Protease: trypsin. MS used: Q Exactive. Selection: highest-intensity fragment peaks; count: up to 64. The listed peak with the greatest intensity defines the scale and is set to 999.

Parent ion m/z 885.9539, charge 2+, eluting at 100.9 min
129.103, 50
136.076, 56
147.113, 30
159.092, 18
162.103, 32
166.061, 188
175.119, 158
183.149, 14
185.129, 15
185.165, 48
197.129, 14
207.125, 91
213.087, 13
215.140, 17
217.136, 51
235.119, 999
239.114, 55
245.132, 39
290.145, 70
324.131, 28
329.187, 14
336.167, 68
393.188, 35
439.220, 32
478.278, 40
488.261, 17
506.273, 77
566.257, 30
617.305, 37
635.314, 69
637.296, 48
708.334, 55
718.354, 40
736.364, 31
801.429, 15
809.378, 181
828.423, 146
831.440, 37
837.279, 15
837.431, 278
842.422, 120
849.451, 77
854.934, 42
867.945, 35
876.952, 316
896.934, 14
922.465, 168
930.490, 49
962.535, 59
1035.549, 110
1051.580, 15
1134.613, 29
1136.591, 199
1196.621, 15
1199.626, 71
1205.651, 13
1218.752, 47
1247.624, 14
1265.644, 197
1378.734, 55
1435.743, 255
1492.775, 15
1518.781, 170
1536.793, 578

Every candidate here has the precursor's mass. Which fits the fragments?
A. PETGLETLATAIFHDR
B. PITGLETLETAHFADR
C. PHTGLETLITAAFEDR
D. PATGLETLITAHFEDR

Answer: C, PHTGLETLITAAFEDR. Matched b and y fragment ions: 4 for A, 3 for B, 24 for C and 5 for D.

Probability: 0.99
Ions assigned: 175.119 = y1, 290.145 = y2, 566.257 = y4, 637.296 = y5, 708.334 = y6, 809.378 = y7, 922.465 = y8, 1035.549 = y9, 1136.591 = y10, 1265.644 = y11, 1378.734 = y12, 1435.743 = y13, 1536.793 = y14, 837.431 = y15^2, 235.119 = b2, 336.167 = b3, 393.188 = b4, 506.273 = b5, 635.314 = b6, 736.364 = b7, 849.451 = b8, 962.535 = b9, 1134.613 = b11, 1205.651 = b12, 1247.624 = y11-H2O, 1518.781 = y14-H2O, 828.423 = y15-H2O^2, 488.261 = b5-H2O, 617.305 = b6-H2O, 718.354 = b7-H2O, 831.440 = b8-H2O, 207.125 = a2, 478.278 = a5, 876.952 = prec-H2O^2, 197.129 = internal-TL-H2O, 215.140 = internal-TL, 239.114 = internal-HT